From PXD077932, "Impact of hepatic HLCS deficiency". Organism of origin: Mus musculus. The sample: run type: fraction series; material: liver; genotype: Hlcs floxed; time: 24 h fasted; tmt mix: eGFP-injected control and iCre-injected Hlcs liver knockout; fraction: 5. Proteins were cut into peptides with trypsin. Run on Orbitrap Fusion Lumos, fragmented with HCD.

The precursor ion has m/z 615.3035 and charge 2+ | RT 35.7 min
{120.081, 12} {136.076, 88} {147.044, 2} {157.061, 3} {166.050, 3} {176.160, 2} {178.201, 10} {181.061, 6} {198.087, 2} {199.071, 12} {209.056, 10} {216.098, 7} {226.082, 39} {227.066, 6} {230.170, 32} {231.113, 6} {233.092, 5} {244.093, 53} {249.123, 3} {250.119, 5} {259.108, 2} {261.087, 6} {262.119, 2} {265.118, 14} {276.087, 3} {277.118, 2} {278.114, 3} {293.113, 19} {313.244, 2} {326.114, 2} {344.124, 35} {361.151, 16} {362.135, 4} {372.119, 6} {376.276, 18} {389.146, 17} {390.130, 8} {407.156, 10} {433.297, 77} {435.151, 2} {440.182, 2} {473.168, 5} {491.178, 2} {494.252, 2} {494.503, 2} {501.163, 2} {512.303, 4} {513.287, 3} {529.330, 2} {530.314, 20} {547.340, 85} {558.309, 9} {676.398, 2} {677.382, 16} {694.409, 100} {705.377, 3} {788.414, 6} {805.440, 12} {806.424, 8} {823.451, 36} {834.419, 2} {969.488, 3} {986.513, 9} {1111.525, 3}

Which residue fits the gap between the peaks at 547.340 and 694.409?
The separation is 147.069, consistent with phenylalanine (F) at residue mass 147.068.

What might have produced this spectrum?
ENYEFNGK(tmt)
Est. probability: 99%

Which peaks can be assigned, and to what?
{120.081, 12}[immonium F] {136.076, 88}[immonium Y] {147.044, 2}[unknown] {157.061, 3}[unknown] {166.050, 3}[unknown] {176.160, 2}[unknown] {178.201, 10}[unknown] {181.061, 6}[unknown] {198.087, 2}[unknown] {199.071, 12}[unknown] {209.056, 10}[unknown] {216.098, 7}[a2] {226.082, 39}[b2-18] {227.066, 6}[b2-17] {230.170, 32}[intact tag] {231.113, 6}[unknown] {233.092, 5}[unknown] {244.093, 53}[b2] {249.123, 3}[int(EF-28)] {250.119, 5}[int(NY-28)] {259.108, 2}[int(EF-18)] {261.087, 6}[unknown] {262.119, 2}[int(FN)] {265.118, 14}[int(YE-28)] {276.087, 3}[unknown] {277.118, 2}[int(EF)] {278.114, 3}[int(NY)] {293.113, 19}[int(YE)] {313.244, 2}[unknown] {326.114, 2}[unknown] {344.124, 35}[unknown] {361.151, 16}[unknown] {362.135, 4}[unknown] {372.119, 6}[unknown] {376.276, 18}[y1] {389.146, 17}[b3-18] {390.130, 8}[b3-17] {407.156, 10}[b3] {433.297, 77}[y2] {435.151, 2}[unknown] {440.182, 2}[int(YEF)] {473.168, 5}[unknown] {491.178, 2}[unknown] {494.252, 2}[unknown] {494.503, 2}[unknown] {501.163, 2}[unknown] {512.303, 4}[unknown] {513.287, 3}[unknown] {529.330, 2}[y3-18] {530.314, 20}[y3-17] {547.340, 85}[y3] {558.309, 9}[unknown] {676.398, 2}[y4-18] {677.382, 16}[y4-17] {694.409, 100}[y4] {705.377, 3}[unknown] {788.414, 6}[unknown] {805.440, 12}[y5-18] {806.424, 8}[y5-17] {823.451, 36}[y5] {834.419, 2}[unknown] {969.488, 3}[y6-17] {986.513, 9}[y6] {1111.525, 3}[unknown]

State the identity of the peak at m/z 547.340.
The signal at m/z 547.340 is annotated y3: the last 3 residues (NGK), charge 1+.

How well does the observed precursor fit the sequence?
Since the calculated m/z is 615.3036, the error works out to -0.2 ppm.